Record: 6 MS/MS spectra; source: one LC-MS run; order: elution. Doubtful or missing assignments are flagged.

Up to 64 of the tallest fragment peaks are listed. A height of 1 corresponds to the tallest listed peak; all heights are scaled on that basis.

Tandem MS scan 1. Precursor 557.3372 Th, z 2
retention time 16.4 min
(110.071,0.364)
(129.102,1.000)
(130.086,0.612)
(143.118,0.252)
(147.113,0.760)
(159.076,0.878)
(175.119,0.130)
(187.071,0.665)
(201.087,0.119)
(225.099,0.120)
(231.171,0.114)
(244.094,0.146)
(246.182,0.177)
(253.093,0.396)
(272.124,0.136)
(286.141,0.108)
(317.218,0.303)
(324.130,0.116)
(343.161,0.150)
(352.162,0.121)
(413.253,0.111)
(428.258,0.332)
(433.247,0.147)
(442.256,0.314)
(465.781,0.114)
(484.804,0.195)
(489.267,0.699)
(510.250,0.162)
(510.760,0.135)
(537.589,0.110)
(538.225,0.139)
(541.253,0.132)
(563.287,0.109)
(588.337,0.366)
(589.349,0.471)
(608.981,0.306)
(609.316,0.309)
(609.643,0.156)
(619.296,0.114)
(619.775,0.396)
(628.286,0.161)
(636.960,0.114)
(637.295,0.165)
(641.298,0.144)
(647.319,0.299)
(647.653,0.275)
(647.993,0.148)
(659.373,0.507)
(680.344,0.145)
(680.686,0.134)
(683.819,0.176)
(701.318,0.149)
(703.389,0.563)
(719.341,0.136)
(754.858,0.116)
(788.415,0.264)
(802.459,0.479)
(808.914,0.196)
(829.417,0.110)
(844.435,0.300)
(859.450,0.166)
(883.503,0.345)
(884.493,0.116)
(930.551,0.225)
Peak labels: -
Leading candidate: unassigned
Several fragments fit a peptide of similar m/z: DAVDHAADRTADKAEAVGDAVK, charge 4, m/z 557.03; its peaks: y1 (147.113); b2 (187.071); y2 (246.182); b3 (286.141); y3 (317.218); y5 (489.267); b5 (538.225); y6 (588.337); y7 (659.373); y8 (788.415); y9 (859.450)

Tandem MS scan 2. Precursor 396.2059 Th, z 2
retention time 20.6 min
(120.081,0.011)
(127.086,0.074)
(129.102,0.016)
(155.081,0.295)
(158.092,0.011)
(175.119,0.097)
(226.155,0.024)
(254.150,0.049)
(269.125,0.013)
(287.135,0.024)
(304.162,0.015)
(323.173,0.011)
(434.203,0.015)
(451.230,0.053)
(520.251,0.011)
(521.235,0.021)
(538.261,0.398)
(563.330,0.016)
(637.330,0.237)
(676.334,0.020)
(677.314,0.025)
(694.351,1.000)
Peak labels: -
Leading candidate: none found

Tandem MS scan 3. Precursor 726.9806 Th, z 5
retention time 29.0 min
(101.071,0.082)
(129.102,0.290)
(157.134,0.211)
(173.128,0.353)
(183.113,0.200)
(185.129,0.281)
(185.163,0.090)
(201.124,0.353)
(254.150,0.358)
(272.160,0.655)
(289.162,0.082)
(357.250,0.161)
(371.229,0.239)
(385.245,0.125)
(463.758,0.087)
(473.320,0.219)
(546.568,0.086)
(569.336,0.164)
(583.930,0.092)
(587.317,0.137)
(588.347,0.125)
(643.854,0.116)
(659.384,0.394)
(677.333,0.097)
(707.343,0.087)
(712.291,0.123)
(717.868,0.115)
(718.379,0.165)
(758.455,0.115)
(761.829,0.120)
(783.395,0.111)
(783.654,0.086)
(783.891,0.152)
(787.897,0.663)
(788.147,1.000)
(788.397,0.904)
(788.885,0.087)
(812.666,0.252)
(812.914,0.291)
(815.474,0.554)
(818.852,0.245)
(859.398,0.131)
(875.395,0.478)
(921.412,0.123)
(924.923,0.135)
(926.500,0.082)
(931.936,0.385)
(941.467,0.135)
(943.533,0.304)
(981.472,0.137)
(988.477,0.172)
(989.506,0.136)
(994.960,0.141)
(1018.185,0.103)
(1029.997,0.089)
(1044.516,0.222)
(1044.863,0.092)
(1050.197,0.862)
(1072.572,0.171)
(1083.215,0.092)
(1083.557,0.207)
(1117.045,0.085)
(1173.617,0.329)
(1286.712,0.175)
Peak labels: -
Leading candidate: no peptide assigned

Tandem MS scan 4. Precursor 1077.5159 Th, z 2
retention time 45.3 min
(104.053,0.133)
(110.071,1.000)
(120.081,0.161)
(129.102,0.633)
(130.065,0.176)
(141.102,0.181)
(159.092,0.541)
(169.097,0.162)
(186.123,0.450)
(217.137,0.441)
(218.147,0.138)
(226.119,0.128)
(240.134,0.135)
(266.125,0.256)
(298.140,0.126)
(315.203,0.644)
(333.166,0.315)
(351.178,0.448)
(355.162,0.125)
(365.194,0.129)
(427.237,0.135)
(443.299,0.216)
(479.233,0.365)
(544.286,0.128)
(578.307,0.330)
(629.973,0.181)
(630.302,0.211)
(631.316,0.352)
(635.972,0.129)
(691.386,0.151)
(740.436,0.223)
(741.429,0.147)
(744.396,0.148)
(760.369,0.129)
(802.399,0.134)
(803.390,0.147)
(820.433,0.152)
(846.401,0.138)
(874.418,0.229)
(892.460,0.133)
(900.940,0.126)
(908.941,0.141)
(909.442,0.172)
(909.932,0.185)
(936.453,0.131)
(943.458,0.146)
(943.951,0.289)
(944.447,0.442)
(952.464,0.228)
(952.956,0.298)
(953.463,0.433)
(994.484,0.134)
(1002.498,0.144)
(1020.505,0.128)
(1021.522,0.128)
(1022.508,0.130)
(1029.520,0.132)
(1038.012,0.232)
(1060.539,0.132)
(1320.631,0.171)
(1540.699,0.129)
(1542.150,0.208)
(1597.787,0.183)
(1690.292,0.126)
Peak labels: -
Leading candidate: none found

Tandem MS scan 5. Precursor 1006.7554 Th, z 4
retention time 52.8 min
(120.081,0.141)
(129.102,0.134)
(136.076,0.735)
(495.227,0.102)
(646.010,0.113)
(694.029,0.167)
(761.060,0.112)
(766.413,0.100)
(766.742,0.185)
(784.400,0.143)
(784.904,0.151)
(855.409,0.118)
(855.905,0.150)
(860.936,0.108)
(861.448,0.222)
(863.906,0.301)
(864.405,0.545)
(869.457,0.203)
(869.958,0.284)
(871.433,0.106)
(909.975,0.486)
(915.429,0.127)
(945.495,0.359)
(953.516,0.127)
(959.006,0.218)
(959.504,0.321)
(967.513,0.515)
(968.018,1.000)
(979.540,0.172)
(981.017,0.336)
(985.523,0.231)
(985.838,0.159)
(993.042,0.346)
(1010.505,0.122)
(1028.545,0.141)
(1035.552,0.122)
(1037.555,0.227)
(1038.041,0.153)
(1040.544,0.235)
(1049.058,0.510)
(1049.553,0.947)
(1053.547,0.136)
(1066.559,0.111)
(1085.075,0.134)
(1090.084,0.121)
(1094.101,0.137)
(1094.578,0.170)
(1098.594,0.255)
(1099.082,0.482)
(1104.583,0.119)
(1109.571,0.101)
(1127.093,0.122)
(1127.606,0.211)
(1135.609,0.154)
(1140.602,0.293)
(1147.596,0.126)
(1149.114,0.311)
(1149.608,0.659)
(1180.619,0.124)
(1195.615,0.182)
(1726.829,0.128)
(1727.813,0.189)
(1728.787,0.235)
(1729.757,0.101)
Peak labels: -
Leading candidate: no confident match

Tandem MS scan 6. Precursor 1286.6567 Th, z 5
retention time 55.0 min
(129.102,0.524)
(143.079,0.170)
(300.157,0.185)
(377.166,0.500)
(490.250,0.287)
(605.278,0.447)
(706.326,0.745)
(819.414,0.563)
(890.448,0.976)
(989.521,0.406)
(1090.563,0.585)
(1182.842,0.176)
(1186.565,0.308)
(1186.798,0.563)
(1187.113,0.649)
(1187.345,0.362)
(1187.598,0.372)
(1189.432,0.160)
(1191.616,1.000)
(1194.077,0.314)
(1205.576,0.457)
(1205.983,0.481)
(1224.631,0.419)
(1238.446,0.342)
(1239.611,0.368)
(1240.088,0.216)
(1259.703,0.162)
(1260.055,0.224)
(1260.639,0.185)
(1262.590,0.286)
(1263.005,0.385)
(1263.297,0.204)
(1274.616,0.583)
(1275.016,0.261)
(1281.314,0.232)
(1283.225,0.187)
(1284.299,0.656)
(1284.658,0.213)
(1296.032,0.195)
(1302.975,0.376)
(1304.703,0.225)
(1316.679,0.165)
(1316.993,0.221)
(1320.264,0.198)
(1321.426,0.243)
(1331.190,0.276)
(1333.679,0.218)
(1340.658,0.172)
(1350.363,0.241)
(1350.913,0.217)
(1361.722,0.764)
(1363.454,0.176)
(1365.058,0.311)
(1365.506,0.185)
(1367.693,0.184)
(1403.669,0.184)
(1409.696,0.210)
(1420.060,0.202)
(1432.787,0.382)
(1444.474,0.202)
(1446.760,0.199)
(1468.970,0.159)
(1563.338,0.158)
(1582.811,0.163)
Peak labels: -
Leading candidate: no peptide assigned

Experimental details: The sample comes from Akkermansia muciniphila ATCC BAA-835. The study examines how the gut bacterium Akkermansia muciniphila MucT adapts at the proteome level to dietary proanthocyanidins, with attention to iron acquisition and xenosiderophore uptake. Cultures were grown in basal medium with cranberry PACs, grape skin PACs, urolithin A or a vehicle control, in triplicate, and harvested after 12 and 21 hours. Conditions of this sample: strain: MucT (ATCC BAA-835); material: cells; medium: basal medium; treatment: vehicle control; time: 12 h. Digestion protease: trypsin. Acquired on Orbitrap Exploris 480 with HCD.